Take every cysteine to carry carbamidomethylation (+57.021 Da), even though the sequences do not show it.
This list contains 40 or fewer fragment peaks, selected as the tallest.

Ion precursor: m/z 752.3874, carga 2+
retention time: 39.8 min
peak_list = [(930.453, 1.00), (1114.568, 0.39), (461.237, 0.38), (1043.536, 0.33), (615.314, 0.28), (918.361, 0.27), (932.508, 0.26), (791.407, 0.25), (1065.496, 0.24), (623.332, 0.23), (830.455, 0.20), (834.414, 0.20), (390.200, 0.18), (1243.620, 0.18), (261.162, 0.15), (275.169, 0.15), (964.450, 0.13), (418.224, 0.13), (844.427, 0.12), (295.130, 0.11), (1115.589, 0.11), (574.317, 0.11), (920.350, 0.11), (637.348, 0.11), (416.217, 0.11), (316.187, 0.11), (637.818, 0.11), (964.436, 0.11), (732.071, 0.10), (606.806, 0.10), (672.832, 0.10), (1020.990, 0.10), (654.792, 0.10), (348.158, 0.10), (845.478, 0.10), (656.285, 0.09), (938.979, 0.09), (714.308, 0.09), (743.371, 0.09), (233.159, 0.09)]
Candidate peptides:
1. IFEAISDNPEIQK: probable, 90%
Chemical formula: C67H106N16O23
Calculated monoisotopic mass: 1502.7617 Da
Precursor error: -0.9 ppm
Explained intensity: 41%
Bonds covered: 5 of 12
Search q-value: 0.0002
Protein match: DNA-directed RNA polymerase subunit beta (NEF87_002137, A0ABY6HSL7)
Residues: 253-265
Organism: Candidatus Lokiarchaeum
Neutral mass: 1502.760 Da
Assigned peaks: 261.162 [b2]; 275.169 [y2]; 390.200 [b3]; 461.237 [b4]; 574.317 [b5]; 743.371 [prec-18^2+]; 930.453 [y8]; 1043.536 [y9]; 1114.568 [y10]; 1243.620 [y11]

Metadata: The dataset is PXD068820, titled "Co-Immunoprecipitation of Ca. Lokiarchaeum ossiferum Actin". Sample source (organism): Candidatus Lokiarchaeum ossiferum. The sample: material: formaldehyde-crosslinked cell lysate; treatment: anti-Lokiactin antibody pull-down; extract: immunoprecipitation, on-bead digest. Protease: trypsin. Data acquired on timsTOF HT.